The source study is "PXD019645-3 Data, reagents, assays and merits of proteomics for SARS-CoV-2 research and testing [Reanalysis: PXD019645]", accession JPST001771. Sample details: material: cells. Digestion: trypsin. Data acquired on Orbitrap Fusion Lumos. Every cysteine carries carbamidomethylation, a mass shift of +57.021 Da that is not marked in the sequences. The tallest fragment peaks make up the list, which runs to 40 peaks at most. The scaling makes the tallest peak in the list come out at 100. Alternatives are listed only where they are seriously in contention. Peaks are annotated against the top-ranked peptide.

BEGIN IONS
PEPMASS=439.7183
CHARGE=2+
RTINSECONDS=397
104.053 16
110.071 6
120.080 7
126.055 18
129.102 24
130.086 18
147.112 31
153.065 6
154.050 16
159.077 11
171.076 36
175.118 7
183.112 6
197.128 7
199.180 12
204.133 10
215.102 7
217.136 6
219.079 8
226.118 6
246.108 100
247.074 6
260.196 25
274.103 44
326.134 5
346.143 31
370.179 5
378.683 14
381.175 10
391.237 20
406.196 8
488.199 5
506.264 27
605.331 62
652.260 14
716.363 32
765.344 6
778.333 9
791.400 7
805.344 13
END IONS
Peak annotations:
| m/z | ion |
|---|---|
| 147.11 | y1 |
| 204.13 | y2 |
| 406.20 | y4 |
| 652.26 | y6 |
| 765.34 | y7 |
| 129.10 | y1-H2O |
| 130.09 | y1-NH3 |
| 199.18 | a2 |
| 104.05 | immonium M |
Candidates:
  ILDMSDGK (99%)
Mass error: +0.6 ppm; Backbone bonds with an ion: 5 of 7; Precursor neutral mass: 877.422 Da